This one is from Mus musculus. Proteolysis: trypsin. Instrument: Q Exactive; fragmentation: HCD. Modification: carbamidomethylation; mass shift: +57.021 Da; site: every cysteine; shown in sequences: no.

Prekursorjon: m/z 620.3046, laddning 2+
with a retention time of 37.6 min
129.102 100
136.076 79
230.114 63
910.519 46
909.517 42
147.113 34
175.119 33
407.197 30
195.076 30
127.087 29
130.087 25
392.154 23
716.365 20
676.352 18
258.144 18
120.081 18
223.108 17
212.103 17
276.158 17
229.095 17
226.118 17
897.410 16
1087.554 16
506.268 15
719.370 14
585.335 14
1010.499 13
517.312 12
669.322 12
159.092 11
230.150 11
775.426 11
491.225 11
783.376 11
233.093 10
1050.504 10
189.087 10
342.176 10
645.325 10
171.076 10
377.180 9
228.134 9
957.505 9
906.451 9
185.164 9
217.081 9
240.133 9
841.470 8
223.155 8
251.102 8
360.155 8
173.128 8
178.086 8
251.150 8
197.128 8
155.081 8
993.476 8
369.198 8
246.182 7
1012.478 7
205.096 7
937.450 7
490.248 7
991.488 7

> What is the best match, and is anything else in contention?
TQINNYVMEK 99%

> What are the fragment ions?
147.113,y1
276.158,y2
407.197,y3
506.268,y4
669.322,y5
783.376,y6
897.410,y7
1010.499,y8
230.114,b2
129.102,y1-18
130.087,y1-17
258.144,y2-18
993.476,y8-17
212.103,b2-18
342.176,internal-INN
377.180,internal-NYV
392.154,internal-NNY
491.225,internal-NNYV
136.076,imm Y